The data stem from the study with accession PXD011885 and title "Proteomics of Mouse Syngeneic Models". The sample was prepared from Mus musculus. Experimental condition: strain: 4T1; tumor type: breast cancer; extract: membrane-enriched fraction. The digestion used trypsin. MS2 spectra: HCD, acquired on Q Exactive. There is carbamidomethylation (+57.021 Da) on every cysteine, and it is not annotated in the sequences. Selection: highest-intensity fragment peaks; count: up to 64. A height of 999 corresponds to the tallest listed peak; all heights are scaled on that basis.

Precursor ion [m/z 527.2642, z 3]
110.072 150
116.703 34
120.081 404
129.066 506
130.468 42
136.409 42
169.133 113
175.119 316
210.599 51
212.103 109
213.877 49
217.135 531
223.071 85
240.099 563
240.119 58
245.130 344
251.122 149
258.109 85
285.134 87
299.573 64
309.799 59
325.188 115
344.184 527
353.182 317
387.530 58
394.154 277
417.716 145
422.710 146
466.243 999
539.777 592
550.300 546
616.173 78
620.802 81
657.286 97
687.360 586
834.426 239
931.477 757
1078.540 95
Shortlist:
1) EQLMFPFHFLDR - 99%
Modifications: none; Precursor mass error: +3.4 ppm; Bond coverage: 7 of 11; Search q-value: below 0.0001; Source protein: Small ribosomal subunit protein uS9m (Mrps9, Q9D7N3); Residues: 305-316; Stretches of unproven order: E1-Q2, L3-M4, F9-D11
Labelled peaks:
- y7²⁺, 466.243
- y7, 931.477
- y8²⁺, 539.777
- y5, 687.360
- b2-H2O, 240.099
- y4, 550.300
- internal LM-CO, 217.135
- y5²⁺, 344.184
- imm. F, 120.081
- internal LM, 245.130
- b3-H2O, 353.182
- y1, 175.119
- y6, 834.426
- imm. H, 110.072
- y6²⁺, 417.716
- y8, 1078.540
- internal FH, 285.134
- b2, 258.109